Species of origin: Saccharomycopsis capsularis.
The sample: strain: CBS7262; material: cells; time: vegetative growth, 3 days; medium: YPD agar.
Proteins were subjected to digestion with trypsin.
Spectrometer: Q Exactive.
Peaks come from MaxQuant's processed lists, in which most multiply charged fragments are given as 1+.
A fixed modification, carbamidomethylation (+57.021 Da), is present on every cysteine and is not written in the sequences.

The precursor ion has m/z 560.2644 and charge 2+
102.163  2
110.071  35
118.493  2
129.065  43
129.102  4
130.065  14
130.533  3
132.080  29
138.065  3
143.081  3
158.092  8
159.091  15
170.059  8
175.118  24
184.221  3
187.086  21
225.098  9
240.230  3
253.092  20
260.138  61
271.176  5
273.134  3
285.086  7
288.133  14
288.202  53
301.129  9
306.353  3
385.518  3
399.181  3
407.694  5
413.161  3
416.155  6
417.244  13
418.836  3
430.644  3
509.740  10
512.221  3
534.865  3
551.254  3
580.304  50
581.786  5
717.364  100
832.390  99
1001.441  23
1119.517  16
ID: TWDHYELR (confidence 99%)
Mods: none
Precursor error: -0.2 ppm
Share of listed intensity explained: 77%
Bonds covered: 7 of 7
Neutral mass: 1118.514 Da
Order not shown by the fragments: none
Peak labels: 110.071 = imm(H), 158.092 = y1-17, 159.091 = imm(W), 175.118 = y1, 225.098 = int. DH-28, 253.092 = int. DH, 260.138 = a2, 271.176 = y2-17, 273.134 = int. HY-28, 288.133 = b2, 288.202 = y2, 301.129 = int. HY, 407.694 = y6-18^2, 416.155 = int. DHY, 417.244 = y3, 509.740 = y7^2, 551.254 = precursor-18^2, 580.304 = y4, 717.364 = y5, 832.390 = y6, 1001.441 = y7-17, 1119.517 = precursor